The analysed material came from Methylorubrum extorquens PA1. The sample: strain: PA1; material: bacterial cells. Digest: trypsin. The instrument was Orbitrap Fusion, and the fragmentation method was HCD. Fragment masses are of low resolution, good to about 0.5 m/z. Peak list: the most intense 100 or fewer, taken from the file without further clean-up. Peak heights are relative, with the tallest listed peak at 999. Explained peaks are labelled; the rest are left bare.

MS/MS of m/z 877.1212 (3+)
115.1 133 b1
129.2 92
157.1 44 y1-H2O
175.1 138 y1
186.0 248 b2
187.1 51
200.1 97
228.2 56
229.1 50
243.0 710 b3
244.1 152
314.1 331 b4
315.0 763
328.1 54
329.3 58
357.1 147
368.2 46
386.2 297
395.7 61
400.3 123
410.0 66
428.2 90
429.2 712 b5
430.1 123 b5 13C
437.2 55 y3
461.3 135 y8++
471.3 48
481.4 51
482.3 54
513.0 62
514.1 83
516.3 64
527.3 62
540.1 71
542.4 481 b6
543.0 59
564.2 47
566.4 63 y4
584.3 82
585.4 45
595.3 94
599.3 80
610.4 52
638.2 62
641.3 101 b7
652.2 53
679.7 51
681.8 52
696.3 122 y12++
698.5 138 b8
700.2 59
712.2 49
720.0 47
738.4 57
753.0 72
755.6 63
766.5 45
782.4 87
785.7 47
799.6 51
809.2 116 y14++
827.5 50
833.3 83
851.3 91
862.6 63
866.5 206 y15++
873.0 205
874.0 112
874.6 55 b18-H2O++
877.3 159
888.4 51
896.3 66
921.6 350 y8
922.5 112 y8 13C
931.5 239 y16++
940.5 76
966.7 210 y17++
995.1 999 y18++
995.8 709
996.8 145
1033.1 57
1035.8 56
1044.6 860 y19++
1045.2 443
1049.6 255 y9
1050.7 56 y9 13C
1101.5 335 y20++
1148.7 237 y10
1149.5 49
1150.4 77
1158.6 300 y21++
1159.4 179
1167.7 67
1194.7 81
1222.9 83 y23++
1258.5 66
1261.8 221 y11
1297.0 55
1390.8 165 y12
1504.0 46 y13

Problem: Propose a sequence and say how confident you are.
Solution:
1. [+43.0058]-AAGADIVGAEDLLEIVQGGKIEFDR - 90%

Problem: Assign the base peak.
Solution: Peak at m/z 995.1, assigned y18++: the last 18 residues (GAEDLLEIVQGGKIEFDR), charge 2+.